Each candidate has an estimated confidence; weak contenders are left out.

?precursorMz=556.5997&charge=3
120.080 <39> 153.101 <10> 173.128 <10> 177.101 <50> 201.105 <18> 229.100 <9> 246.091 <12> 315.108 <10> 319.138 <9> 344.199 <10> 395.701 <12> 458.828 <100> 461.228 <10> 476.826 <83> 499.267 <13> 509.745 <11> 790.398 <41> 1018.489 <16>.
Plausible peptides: {"GFNMSIPMPGHPVHF": 0.90}
Calculated monoisotopic mass: 1666.7748 Da
Error: +1.5 ppm
Share of listed intensity explained: 52%
Cleavages seen: 5 of 14
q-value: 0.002
Protein match: Ubiquitin-like modifier-activating enzyme ATG7 (LOC108704011, A0A8J1MYJ6)
Location: 438-452
Organism: Xenopus laevis
Neutral mass: 1666.777 Da
Order taken from the database: G1-N3, M4-I6, P9-H11, P12-F15
Peaks accounted for: 120.080 imm F | 177.101 a2 | 201.105 internal-PM-CO | 229.100 internal-PM | 246.091 internal-NM | 319.138 b3 | 395.701 y7²⁺ | 461.228 y8²⁺ | 499.267 y4 | 509.745 y9²⁺ | 790.398 y7 | 1018.489 y9

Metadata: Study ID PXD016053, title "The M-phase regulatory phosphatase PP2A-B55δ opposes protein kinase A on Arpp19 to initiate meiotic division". The sample under study is from Xenopus laevis. The sample was digested using trypsin. Acquisition was done on Q Exactive Plus.